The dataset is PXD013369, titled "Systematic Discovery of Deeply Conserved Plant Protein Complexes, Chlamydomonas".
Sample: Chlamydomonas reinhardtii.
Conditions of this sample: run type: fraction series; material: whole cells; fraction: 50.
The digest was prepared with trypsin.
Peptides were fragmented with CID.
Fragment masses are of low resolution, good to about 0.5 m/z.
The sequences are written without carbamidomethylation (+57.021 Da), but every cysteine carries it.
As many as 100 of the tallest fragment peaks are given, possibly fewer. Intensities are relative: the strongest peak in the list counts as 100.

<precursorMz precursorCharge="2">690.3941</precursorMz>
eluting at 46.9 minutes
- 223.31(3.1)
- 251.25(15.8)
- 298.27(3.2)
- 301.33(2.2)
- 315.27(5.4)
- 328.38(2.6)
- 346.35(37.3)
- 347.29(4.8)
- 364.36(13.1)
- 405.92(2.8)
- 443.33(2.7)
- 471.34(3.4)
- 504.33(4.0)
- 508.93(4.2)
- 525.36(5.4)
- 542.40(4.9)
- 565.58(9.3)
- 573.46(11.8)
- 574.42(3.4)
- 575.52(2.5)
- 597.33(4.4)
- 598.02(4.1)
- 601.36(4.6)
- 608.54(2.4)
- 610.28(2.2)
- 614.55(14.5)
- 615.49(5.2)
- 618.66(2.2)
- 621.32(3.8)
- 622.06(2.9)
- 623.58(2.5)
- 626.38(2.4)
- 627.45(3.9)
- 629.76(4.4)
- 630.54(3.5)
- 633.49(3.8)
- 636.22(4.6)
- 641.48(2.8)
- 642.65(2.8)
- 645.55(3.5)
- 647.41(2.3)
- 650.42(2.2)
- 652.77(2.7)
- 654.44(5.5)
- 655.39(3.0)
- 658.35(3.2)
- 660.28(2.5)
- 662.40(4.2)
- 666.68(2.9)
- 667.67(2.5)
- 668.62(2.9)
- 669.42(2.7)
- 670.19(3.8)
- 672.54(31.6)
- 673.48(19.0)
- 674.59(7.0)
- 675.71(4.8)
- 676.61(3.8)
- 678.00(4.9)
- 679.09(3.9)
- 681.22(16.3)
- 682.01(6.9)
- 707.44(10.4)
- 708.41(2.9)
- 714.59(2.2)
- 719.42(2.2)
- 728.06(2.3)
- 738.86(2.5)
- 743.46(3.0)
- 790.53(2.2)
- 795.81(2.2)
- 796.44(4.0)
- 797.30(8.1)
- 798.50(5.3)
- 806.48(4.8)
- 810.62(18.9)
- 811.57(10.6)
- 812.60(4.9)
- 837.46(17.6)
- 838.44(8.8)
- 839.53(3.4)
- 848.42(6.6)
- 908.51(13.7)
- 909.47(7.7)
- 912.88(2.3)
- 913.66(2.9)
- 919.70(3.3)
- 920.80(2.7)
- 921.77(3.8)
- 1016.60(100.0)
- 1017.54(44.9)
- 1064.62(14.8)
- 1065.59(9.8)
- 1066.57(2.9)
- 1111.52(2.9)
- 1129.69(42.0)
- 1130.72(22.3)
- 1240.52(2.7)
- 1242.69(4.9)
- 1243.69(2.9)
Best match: HLLPLVGQFAER
Conf.: almost certain
Elemental formula: C64H102N18O16; Precursor mass error: +1.1 ppm; Explained intensity: 44%; Backbone bonds with an ion: 6 of 11; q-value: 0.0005; Residues the ladder does not order: P4-L5, Q8-R12
Annotated peaks: 223.31 -> a(2), 251.25 -> b(2), 346.35 -> b(3)-H2O, 364.36 -> b(3), 443.33 -> b(4)-H2O, 504.33 -> y(4)-H2O, 565.58 -> y(10)++, 645.55 -> a(6), 650.42 -> y(5), 681.22 -> precursor-H2O++, 707.44 -> y(6), 708.41 -> y(6) M+1, 806.48 -> y(7), 1016.60 -> y(9), 1017.54 -> y(9) M+1, 1129.69 -> y(10), 1130.72 -> y(10) M+1, 1242.69 -> y(11), 1243.69 -> y(11) M+1